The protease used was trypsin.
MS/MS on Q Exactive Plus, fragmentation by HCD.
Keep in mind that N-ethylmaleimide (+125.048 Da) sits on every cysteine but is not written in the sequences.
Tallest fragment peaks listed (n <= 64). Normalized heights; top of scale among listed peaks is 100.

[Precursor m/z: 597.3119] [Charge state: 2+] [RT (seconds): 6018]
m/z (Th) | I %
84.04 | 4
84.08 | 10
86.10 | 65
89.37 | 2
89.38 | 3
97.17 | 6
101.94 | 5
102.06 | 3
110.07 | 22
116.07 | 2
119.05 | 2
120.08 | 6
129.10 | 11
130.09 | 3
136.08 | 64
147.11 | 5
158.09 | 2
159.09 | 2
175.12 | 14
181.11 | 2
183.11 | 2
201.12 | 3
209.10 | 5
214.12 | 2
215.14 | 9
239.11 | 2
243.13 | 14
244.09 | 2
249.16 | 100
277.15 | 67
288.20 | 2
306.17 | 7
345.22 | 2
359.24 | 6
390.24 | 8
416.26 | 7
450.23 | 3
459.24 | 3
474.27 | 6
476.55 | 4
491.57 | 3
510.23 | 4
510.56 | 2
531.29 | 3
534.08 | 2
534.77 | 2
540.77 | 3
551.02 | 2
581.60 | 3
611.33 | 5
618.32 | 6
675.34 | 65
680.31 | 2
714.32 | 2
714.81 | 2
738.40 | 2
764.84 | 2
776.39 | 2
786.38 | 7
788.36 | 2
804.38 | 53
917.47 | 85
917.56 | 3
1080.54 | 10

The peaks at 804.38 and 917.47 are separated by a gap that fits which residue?
For a gap of 113.09, the match is leucine or isoleucine (L/I), with residue mass 113.08.

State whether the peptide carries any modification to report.
No reportable modification.

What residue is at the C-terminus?
R (arginine).

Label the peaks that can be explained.
Imm-E-H2O = 84.04, Imm-L/I = 86.10, Imm-E = 102.06, Imm-Y = 136.08, y1-NH3 = 158.09, y1 = 175.12, int. LE-CO = 215.14, int. LE = 243.13, int. DQ = 244.09, a2 = 249.16, b2 = 277.15, y2 = 288.20, b3 = 390.24, y3 = 416.26, y8-H2O^2 = 450.23, y8^2 = 459.24, y4 = 531.29, y9^2 = 540.77, y5 = 618.32, y6 = 675.34, y7-H2O = 786.38, y7 = 804.38, y8 = 917.47, y9 = 1080.54

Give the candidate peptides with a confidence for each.
LYLEGSDQIR
Confidence: near certain, 99%

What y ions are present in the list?
y1, y2, y3, y4, y5, y6, y7, y8 and y9.

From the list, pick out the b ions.
b2 and b3.